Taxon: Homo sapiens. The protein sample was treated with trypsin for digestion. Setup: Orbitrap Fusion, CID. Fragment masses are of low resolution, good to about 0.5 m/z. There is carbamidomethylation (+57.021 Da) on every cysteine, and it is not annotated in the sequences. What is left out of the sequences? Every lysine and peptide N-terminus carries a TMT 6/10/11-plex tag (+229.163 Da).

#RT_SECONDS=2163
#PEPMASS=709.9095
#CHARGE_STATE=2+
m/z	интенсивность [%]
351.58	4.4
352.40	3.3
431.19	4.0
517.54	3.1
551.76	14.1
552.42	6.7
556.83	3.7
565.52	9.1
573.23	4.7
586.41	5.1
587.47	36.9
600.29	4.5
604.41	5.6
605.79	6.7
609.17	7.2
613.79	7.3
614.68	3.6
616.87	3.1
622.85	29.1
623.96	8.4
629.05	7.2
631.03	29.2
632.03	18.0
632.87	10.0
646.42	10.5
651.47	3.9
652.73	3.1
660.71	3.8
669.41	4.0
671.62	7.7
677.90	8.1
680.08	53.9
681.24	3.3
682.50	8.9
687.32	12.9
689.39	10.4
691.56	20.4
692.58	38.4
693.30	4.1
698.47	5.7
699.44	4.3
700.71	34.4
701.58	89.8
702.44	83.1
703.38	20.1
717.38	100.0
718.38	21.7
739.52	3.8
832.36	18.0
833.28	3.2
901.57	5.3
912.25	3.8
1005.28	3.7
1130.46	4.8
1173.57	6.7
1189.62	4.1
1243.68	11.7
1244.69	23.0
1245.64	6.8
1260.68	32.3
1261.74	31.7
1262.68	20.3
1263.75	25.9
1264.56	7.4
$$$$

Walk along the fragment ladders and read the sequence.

With m/z 709.9095 and charge 2+, the precursor has a neutral mass of 1417.804 Da.

We read the y series from the C-terminus, starting from water plus a proton (19.018):
y(n) 431.19: +412.17 = a gap, left open
y(n) 646.42: +215.23 = possibly N + T, or Q + S
y(n) 717.38: +70.96 = A
y(n) 832.36: +114.98 = D
Last y -> MH+ (whole peptide): 586.45 = K(+229.16) with the terminal +229.16

From the N-terminus, the b series, with one proton (1.007) as its origin:
b1 587.47: +586.46 = K(+229.16) with the terminal +229.16
b(n) 901.57: +314.10 = possibly Q + W
b(n) 1173.57: +272.00 = a gap, left open
b(n) 1244.69: +71.12 = A
MH+ - H2O - last b ion: 156.11 = R

Between the cleavages of b 901.57 and y 646.42, by the precursor mass: 128.17 = Q
Between the cleavages of b 901.57 and y 431.19, by the precursor mass: 87.06 = S
Between the cleavages of b 1173.57 and y 431.19, by the precursor mass: 184.94 = possibly A + N, or G + Q

Result: KDAQS[184.94]AR, incomplete where a mass is shown.

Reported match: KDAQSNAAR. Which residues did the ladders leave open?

NA weighs 185.080, for the gap of 184.94.
Calculated mass 1417.804 Da; observed 1417.804 Da.

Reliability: secure, 99%
Peaks accounted for:
y(4) 431.19
y(6) 646.42
y(7) 717.38
y(8) 832.36
b(1) 587.47
b(4) 901.57
b(6) 2+ 551.76
b(7) 1173.57
b(8) 1244.69
b(8) 2+ 622.85
p-H2O 2+ 700.71
y(7) isotope 718.38
y(8) isotope 833.28
b(8) isotope 1245.64